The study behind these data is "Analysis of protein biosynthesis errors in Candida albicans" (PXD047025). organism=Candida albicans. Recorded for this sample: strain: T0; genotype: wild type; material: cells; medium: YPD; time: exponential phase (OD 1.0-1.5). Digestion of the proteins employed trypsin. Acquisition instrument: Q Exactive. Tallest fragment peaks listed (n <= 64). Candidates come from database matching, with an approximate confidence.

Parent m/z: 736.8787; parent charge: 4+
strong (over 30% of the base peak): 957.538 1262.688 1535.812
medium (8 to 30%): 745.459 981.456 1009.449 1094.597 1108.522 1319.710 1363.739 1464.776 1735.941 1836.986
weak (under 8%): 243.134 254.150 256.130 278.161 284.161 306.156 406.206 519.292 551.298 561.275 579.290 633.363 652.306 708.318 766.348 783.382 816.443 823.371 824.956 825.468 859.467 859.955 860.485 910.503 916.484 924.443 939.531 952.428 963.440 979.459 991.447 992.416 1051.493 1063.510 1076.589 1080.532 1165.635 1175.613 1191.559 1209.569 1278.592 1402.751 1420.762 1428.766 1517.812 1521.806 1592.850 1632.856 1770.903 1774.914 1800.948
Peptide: GTLEGH(cam)NGWVTSLATTPAHPDLLLSGSR
Assignment confidence: 45%
Other candidates: GTLE(cam)GHNGWVTSLATTPAHPDLLLSGSR (25%); (cam)-GTLEGHNGWVTSLATTPAHPDLLLSGSR (5%)
These differ only in where the modification sits.
Observed mass: 2943.486 Da
Fragment assignments (top candidate): y4 = 406.206 | y5 = 519.292 | y7 = 745.459 | y8 = 860.485 | y9 = 957.538 | y10 = 1094.597 | y11 = 1165.635 | y12 = 1262.688 | y13 = 1363.739 | y14 = 1464.776 | y15 = 1535.812 | y16(2+) = 824.956 | y17 = 1735.941 | y18 = 1836.986 | b6 = 652.306 | b7 = 766.348 | b8 = 823.371 | b9 = 1009.449 | b10 = 1108.522 | b11 = 1209.569 | y9-H2O = 939.531 | y10-H2O = 1076.589 | y15-H2O = 1517.812 | y16-NH3(2+) = 816.443 | y17-H2O(2+) = 859.467 | y17-NH3(2+) = 859.955 | b3-H2O = 254.150 | b9-H2O = 991.447 | b9-NH3 = 992.416 | b11-H2O = 1191.559 | b12-H2O = 1278.592 | a9 = 981.456 | a10 = 1080.532 | internal-LE = 243.134 | internal-PAH = 306.156